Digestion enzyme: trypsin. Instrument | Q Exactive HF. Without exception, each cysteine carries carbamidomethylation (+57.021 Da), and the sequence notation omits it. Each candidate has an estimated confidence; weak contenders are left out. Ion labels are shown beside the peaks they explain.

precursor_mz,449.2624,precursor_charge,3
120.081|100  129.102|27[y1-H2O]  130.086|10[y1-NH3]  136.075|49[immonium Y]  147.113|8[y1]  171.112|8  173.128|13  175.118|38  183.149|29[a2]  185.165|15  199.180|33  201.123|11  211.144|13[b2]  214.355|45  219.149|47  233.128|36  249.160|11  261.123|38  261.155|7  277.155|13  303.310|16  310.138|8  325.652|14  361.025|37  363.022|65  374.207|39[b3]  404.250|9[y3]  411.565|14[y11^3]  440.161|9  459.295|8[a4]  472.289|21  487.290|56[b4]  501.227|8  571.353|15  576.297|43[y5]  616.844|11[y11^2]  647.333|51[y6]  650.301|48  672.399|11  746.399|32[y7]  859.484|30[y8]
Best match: LPYILVAGDKEK
Confidence in the match: 0.99
PTMs: none
Calculated mass: 1344.7653 Da
Precursor error: +0.1 ppm
Neutral mass: 1344.765 Da
Order not shown by the fragments: G8-D9, K10-E11